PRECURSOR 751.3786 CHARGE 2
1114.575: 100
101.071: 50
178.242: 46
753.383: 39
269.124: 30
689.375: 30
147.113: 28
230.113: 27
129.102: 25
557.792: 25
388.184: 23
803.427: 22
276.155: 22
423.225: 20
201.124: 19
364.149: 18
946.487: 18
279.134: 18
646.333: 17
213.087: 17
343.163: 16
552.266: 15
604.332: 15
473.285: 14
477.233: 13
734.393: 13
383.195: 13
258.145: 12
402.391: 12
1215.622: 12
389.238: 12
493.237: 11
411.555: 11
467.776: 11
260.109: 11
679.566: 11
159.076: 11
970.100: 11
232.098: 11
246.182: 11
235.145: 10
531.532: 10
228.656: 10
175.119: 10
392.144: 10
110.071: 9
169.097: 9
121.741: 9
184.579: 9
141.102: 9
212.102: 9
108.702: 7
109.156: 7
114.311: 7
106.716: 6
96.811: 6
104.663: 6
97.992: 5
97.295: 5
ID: ASQTPAE(me)AQTNLEK
Est. probability: 90%
Competing matches: none
Formula: C62H104N18O25; Calculated monoisotopic mass: 1500.7420 Da; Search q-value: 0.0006; Measured neutral mass: 1500.743 Da; Stretches of unproven order: A1-S2, P5-A6, A8-Q9, T10-N11
Interpreted peaks: {"imm Q": 101.07, "y1-H2O": 129.10, "y1": 147.11, "b2": 159.08, "y2-H2O": 258.15, "b3-H2O": 269.12, "y2": 276.16, "internal E(me)AQ": 343.16, "internal PAE(me)A": 383.20, "b4": 388.18, "y3": 389.24, "y10 2+": 557.79, "y5": 604.33, "y7": 803.43, "y8": 946.49, "y10": 1114.58, "y11": 1215.62}

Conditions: The origin of the sample is Prevotella intermedia ATCC 25611 = DSM 20706. Sample details: strain: ATCC 25611; medium: brain-heart infusion and tryptic soy broth with hemin, vitamin K and cysteine; time: 24 h growth. enzyme=trypsin. Source instrument: Orbitrap Fusion Lumos.